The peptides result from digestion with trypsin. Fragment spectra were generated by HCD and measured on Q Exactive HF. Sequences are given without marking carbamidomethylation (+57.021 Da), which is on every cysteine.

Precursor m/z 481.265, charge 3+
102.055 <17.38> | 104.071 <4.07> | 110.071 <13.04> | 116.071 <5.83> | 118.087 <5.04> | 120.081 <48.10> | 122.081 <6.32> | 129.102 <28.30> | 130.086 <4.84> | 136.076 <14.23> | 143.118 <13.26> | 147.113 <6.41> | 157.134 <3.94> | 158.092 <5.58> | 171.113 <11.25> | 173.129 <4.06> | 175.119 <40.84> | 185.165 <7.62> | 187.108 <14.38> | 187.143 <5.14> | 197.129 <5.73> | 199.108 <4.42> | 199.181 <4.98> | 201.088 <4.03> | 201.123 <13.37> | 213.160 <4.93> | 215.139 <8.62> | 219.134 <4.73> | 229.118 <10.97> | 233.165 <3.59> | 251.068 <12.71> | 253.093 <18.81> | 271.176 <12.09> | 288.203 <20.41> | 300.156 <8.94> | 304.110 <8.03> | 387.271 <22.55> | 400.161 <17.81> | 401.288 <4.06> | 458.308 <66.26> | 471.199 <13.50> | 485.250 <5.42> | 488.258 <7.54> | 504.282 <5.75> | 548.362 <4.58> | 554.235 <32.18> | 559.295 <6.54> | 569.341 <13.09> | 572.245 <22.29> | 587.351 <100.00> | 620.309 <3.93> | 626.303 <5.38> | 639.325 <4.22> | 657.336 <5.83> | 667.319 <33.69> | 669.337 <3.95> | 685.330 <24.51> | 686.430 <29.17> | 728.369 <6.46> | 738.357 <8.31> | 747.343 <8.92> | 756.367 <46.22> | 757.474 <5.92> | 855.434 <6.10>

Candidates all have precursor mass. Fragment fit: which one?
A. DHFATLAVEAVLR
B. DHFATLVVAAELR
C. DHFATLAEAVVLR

Answer: A
Totals of matched b and y ions: 12 for A, 7 for B and 10 for C.

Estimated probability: 99%
Interpreted peaks:
- 175.119: y_1
- 288.203: y_2
- 387.271: y_3
- 458.308: y_4
- 587.351: y_5
- 253.093: b_2
- 400.161: b_3
- 471.199: b_4
- 572.245: b_5
- 685.330: b_6
- 756.367: b_7
- 855.434: b_8
- 158.092: y_1-NH3
- 271.176: y_2-NH3
- 569.341: y_5-H2O
- 554.235: b_5-H2O
- 667.319: b_6-H2O
- 738.357: b_7-H2O
- 657.336: a_6
- 728.369: a_7
- 143.118: internal AV-CO
- 171.113: internal AV
- 185.165: internal VL-CO
- 187.143: internal TL-CO
- 197.129: internal TL-H2O
- 201.088: internal EA
- 201.123: internal VE-CO
- 213.160: internal VL
- 215.139: internal TL
- 229.118: internal VE
- 300.156: internal AVE
- 102.055: imm E
- 110.071: imm H
- 120.081: imm F